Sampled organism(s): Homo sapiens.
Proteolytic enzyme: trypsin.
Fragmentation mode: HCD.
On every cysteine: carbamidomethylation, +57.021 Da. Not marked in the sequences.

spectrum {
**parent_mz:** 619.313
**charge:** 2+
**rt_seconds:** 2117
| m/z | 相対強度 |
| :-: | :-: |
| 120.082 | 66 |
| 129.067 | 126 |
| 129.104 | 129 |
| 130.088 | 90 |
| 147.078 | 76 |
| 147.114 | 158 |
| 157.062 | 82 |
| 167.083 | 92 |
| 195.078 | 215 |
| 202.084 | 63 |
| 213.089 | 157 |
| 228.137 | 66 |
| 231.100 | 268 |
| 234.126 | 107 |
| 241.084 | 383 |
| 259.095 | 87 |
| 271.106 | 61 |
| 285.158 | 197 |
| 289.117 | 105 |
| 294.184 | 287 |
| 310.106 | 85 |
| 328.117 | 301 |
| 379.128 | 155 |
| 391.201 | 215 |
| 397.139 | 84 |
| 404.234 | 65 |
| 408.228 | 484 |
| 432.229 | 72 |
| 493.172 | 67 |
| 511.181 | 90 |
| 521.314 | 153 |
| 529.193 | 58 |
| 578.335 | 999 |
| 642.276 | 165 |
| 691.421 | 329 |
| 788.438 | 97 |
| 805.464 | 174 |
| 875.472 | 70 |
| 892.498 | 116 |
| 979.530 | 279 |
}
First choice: EESSNLGINFK
Confidence in the match: high
Modifications: none; Share of listed intensity explained: 80%; Cleavages seen: 9 of 10; Protein: Glutamate-rich protein 6 (ERICH6, Q7L0X2); Organism: Homo sapiens; Measured neutral mass: 1236.611 Da
Peak annotations: 147.114 (y1), 294.184 (y2), 408.228 (y3), 521.314 (y4), 578.335 (y5), 691.421 (y6), 805.464 (y7), 892.498 (y8), 979.530 (y9), 259.095 (b2), 129.104 (y1-H2O), 130.088 (y1-NH3), 391.201 (y3-NH3), 788.438 (y7-NH3), 875.472 (y8-NH3), 241.084 (b2-H2O), 328.117 (b3-H2O), 529.193 (b5-H2O), 642.276 (b6-H2O), 231.100 (a2), 202.084 (int. SN), 228.137 (int. NL), 271.106 (int. SSN-H2O), 285.158 (int. NLG), 289.117 (int. SSN), 432.229 (int. GINF), 120.082 (Imm-F)